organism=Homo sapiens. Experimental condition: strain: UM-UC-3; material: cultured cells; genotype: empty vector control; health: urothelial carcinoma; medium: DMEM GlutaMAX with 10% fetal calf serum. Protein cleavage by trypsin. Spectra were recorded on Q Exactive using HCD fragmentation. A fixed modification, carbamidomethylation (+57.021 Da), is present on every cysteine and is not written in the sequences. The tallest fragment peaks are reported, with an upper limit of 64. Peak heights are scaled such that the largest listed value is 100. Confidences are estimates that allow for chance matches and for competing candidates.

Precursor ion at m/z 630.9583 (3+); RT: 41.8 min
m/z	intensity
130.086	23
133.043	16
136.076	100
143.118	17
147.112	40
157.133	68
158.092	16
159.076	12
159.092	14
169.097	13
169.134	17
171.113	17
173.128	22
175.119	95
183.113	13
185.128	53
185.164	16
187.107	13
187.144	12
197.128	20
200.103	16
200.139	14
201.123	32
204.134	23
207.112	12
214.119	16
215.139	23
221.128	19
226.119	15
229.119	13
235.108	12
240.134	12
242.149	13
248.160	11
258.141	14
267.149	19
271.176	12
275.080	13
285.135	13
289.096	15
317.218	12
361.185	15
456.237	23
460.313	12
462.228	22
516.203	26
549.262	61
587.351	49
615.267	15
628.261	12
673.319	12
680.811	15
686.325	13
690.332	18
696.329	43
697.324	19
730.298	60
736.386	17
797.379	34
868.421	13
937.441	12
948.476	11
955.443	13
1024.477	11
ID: ALVNCQYSSATFSTGER
Match probability: 99%
PTMs: only the fixed ones | Molecular formula: C79H123N23O29S | Precursor error: -2.5 ppm | Explained intensity: 40% | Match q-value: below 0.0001 | Protein's organism: Homo sapiens | Precursor neutral mass: 1889.853 Da | Order taken from the database: A1-L2, V3-Q6, Y7-S8, G15-E16
What each peak is: 136.076 is imm Y | 175.119 is y1 | 157.133 is a2 | 549.262 is y5 | 185.128 is b2 | 696.329 is y6 | 797.379 is y7 | 462.228 is y4 | 133.043 is imm C(cam) | 158.092 is y1-NH3 | 361.185 is y3 | 955.443 is y9 | 868.421 is y8 | 686.325 is b6 | 937.441 is y9-H2O | 1024.477 is y10-H2O